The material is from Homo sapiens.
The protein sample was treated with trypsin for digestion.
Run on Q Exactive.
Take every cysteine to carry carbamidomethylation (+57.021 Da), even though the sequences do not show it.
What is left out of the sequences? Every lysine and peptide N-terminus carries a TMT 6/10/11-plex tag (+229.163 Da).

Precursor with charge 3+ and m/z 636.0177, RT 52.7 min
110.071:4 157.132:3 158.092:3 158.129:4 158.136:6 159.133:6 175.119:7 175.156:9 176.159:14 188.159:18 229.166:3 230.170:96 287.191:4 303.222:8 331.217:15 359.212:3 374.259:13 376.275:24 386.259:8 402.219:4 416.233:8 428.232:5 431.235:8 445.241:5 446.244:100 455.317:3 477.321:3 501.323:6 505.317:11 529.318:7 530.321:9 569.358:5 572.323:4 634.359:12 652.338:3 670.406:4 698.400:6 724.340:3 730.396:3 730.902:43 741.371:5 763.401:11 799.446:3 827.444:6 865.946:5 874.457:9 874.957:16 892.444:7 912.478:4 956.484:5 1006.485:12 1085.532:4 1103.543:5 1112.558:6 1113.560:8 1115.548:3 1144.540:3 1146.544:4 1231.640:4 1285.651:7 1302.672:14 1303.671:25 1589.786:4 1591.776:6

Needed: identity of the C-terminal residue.
Lysine, K.

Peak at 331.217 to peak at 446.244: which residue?
Here the gap is 115.027, a match for aspartate (D) with its residue mass of 115.027.

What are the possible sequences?
TDPKNEEEEK 0.99

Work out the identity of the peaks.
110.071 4 ?
157.132 3 ?
158.092 3 ?
158.129 4 ?
158.136 6 ?
159.133 6 ?
175.119 7 ?
175.156 9 ?
176.159 14 ?
188.159 18 ?
229.166 3 ?
230.170 96 whole tag
287.191 4 ?
303.222 8 a1
331.217 15 b1
359.212 3 ?
374.259 13 ?
376.275 24 y1
386.259 8 ?
402.219 4 ?
416.233 8 ?
428.232 5 b2-H2O
431.235 8 ?
445.241 5 ?
446.244 100 b2
455.317 3 ?
477.321 3 ?
501.323 6 ?
505.317 11 y2
529.318 7 ?
530.321 9 ?
569.358 5 PKN internal
572.323 4 b6^2+
634.359 12 y3
652.338 3 ?
670.406 4 ?
698.400 6 PKNE internal
724.340 3 ?
730.396 3 KNEE internal
730.902 43 y8^2+
741.371 5 ?
763.401 11 y4
799.446 3 ?
827.444 6 PKNEE internal
865.946 5 ?
874.457 9 ?
874.957 16 ?
892.444 7 y5
912.478 4 ?
956.484 5 PKNEEE internal
1006.485 12 y6
1085.532 4 ?
1103.543 5 ?
1112.558 6 ?
1113.560 8 ?
1115.548 3 ?
1144.540 3 ?
1146.544 4 ?
1231.640 4 ?
1285.651 7 ?
1302.672 14 ?
1303.671 25 ?
1589.786 4 ?
1591.776 6 ?

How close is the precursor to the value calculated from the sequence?
The m/z should be 636.0173 in theory, so the error is +0.7 ppm.

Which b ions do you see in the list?
b1, b2 and b6.